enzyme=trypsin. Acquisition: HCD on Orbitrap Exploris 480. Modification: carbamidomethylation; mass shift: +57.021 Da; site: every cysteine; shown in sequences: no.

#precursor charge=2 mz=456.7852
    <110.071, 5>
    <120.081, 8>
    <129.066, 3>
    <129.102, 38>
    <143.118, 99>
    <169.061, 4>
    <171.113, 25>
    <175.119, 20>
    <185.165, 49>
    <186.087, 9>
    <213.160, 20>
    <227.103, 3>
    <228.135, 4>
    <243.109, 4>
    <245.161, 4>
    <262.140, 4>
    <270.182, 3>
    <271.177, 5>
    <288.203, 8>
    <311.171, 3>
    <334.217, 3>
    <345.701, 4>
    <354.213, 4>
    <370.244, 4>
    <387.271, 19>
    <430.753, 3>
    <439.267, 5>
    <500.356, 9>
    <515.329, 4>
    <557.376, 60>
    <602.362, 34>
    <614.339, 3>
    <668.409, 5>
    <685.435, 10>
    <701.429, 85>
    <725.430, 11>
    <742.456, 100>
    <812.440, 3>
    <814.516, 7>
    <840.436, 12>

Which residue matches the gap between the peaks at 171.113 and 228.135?
Gap: 57.022 | Match: glycine (G) | Residue mass: 57.021

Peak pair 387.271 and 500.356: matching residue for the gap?
Taking the difference yields 113.085, in agreement with leucine or isoleucine (L/I), residue mass 113.084.

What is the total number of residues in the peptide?
Residues: 9.

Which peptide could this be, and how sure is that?
GIGQGIVIR
Confidence in the match: 0.99

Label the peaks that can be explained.
143.118 = a2, 171.113 = b2, 175.119 = y1, 185.165 = IV-CO internal, 186.087 = GQ internal, 213.160 = IV internal, 228.135 = b3, 243.109 = GQG internal, 270.182 = GIV internal, 271.177 = y2-NH3, 288.203 = y2, 370.244 = y3-NH3, 387.271 = y3, 500.356 = y4, 557.376 = y5, 668.409 = y6-NH3, 685.435 = y6, 725.430 = y7-NH3, 742.456 = y7